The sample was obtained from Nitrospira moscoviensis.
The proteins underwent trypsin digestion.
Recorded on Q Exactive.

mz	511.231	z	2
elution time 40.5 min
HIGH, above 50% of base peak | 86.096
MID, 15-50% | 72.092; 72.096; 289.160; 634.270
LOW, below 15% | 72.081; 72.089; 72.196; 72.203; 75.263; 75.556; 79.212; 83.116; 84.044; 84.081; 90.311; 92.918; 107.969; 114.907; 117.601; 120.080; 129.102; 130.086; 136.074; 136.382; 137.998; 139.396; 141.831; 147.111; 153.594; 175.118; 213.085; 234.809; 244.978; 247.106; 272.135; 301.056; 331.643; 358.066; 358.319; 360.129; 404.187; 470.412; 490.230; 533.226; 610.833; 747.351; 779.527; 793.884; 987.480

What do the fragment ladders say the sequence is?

With a charge of 2+, the precursor at m/z 511.231 amounts to 1020.447 Da as a neutral molecule.

y-ion series, C-terminus onward, starting at 19.018 (water plus a proton):
y1 175.118: +156.100 = R
y2 289.160: +114.042 = N
y3 404.187: +115.027 = D
y4 533.226: +129.039 = E
y5 634.270: +101.044 = T
y6 747.351: +113.081 = L/I
Whole peptide (MH+) minus the last y ion: 274.10 = a mass that would fit H + H

Result: [gap 274.10]LTEDNR, incomplete where a mass is shown. Each L may be isoleucine.

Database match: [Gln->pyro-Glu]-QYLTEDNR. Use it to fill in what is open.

274.10 Da is [Gln->pyro-Glu]-QY, whose residues add up to 274.095.
The whole peptide comes to 1020.451 Da, against 1020.447 measured.

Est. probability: 0.99
Identified fragments:
84.04: a1
86.10: imm. L/I
136.07: imm. Y
175.12: y1
247.11: a2
272.14: y2-NH3
289.16: y2
404.19: y3
533.23: y4
634.27: y5
747.35: y6